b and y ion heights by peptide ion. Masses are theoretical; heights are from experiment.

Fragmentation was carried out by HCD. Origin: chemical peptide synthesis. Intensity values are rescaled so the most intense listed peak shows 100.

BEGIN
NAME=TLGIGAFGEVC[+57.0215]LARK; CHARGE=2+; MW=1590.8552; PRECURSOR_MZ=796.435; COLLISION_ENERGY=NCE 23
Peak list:
147.113(4) [y1], 215.139(16) [b2], 272.160(28) [b3], 303.214(10) [y2], 374.251(4) [y3], 385.245(19) [b4], 442.266(3) [b5], 513.303(4) [b6], 604.316(27) [y11++], 647.366(12) [y5]
660.372(10) [b7], 660.858(18) [y12++], 689.369(100) [y13++], 723.382(11) [b14++], 745.911(11) [y14++], 746.434(17) [y6], 875.477(11) [y7], 932.498(46) [y8], 945.504(3) [b10], 1079.567(42) [y9]
1150.604(12) [y10], 1207.625(58) [y11], 1377.731(13) [y13]
END

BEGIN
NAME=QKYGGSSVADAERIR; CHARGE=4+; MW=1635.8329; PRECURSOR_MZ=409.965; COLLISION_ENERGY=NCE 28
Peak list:
175.119(6) [y1], 222.656(3) [y3++], 288.203(1) [y2], 310.510(1) [y8+++], 322.696(31) [y5++], 380.209(14) [y6++], 415.728(100) [y7++], 465.262(36) [y8++], 503.599(2) [y14+++], 508.778(27) [y9++]
552.294(6) [y10++], 580.805(6) [y11++], 609.315(16) [y12++], 644.384(1) [y5], 690.847(13) [y13++], 708.331(1) [b7]
END

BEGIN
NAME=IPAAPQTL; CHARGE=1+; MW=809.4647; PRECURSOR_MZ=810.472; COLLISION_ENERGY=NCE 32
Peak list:
132.102(2) [y1], 211.144(5) [b2], 233.150(2) [y2], 282.181(14) [b3], 353.218(19) [b4], 361.208(5) [y3], 450.271(3) [b5], 458.261(100) [y4], 529.298(15) [y5], 578.330(8) [b6]
679.377(7) [b7], 697.388(23) [y7]
END

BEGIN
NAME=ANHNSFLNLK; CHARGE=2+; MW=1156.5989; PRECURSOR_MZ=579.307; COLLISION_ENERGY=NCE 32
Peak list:
147.113(72) [y1], 186.087(6) [b2], 260.197(48) [y2], 323.146(34) [b3], 374.240(32) [y3], 437.189(12) [b4], 486.767(100) [y8++], 487.324(6) [y4], 524.221(10) [b5], 543.788(16) [y9++]
634.392(11) [y5], 671.290(16) [b6], 721.424(34) [y6], 784.374(25) [b7], 835.467(68) [y7], 898.417(25) [b8], 972.526(21) [y8], 1011.501(6) [b9]
END

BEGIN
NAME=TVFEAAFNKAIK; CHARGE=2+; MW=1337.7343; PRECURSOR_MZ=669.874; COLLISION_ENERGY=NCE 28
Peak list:
147.113(15) [y1], 201.123(51) [b2], 260.197(6) [y2], 331.234(6) [y3], 348.192(12) [b3], 431.761(9) [y8++], 459.329(4) [y4], 477.234(9) [b4], 496.282(7) [y9++], 504.761(2) [b9++]
548.271(4) [b5], 569.816(100) [y10++], 573.372(8) [y5], 619.351(8) [y11++], 720.440(22) [y6], 766.377(1) [b7], 791.477(32) [y7], 862.515(48) [y8], 880.420(2) [b8], 991.557(31) [y9]
1008.515(1) [b9], 1079.552(8) [b10], 1138.625(59) [y10], 1192.636(7) [b11]
END

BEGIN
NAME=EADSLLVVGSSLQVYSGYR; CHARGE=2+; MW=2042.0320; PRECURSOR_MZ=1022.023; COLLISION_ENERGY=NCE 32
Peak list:
175.119(6) [y1], 201.087(5) [b2], 316.114(12) [b3], 395.204(5) [y3], 482.236(6) [y4], 516.230(16) [b5], 629.314(15) [b6], 645.299(15) [y5], 728.383(13) [b7], 744.367(7) [y6]
872.426(4) [y7], 985.510(6) [y8], 1072.542(14) [y9], 1159.574(25) [y10], 1216.596(100) [y11], 1315.664(84) [y12], 1414.733(47) [y13], 1527.817(26) [y14]
END